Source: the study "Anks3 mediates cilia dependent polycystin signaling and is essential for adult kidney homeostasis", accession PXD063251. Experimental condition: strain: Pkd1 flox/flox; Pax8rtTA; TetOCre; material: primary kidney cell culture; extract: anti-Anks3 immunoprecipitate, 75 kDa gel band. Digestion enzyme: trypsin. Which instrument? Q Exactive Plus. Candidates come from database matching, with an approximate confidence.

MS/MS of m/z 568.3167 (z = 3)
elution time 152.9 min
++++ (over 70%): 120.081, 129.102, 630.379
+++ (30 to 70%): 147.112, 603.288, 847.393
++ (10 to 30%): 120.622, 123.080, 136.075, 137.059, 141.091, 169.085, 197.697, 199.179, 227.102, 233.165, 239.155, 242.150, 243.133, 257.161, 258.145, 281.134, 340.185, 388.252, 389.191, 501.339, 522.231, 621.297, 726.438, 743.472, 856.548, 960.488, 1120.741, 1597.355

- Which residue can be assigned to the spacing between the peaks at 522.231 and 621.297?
  The two peaks differ by 99.066; this matches valine (V), residue mass 99.068.

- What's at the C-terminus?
  K, lysine.

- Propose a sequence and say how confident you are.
    DPAHTVPELIELLQK, probability 0.99

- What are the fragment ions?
  129.102: y1-H2O+, 147.112: y1+, 227.102: int PE, 242.150: int LQ, 243.133: int EL, 257.161: y2-H2O+, 258.145: y2-NH3+, 340.185: int PEL, 388.252: y3+, 501.339: y4+, 522.231: b5+, 603.288: b6-H2O+, 621.297: b6+, 630.379: y5+, 726.438: y6-NH3+, 743.472: y6+, 847.393: b8+, 856.548: y7+, 960.488: b9+

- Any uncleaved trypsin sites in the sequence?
  No, none.

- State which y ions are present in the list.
  y1, y3, y4, y5, y6 and y7.